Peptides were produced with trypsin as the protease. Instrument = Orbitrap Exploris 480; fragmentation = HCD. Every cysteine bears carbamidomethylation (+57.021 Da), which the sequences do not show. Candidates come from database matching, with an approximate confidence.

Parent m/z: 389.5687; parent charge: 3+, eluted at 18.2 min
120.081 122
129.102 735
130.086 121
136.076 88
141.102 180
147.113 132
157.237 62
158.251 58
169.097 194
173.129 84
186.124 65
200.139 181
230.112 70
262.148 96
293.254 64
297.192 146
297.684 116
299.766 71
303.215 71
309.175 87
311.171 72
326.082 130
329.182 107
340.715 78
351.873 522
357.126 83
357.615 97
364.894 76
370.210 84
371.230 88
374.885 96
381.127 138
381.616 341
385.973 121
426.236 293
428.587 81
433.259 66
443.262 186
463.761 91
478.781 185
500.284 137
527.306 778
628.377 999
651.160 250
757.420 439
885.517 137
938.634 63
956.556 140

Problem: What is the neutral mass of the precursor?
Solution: 1165.684 Da, the result of (m/z minus 1.00728) times 3.

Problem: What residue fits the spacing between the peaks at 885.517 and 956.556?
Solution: The spacing comes out at 71.039. That corresponds to alanine (A), residue mass 71.037.

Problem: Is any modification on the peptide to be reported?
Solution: Modifications to report: none.

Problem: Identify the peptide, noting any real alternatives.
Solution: IPAKEPVERK
Chance of being right: 99%

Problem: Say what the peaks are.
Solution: {"y5": 628.377, "y9^2": 527.306, "y1-H2O": 129.102, "y9^3": 351.873, "y6": 757.420, "int. PAKE": 426.236, "y7^2": 443.262, "y8^2": 478.781, "int. PAK": 297.192, "y8": 956.556, "y7": 885.517, "y1": 147.113, "y1-NH3": 130.086, "int. AKE": 329.182, "y6-H2O^2": 370.210, "int. AKE-H2O": 311.171, "y2": 303.215}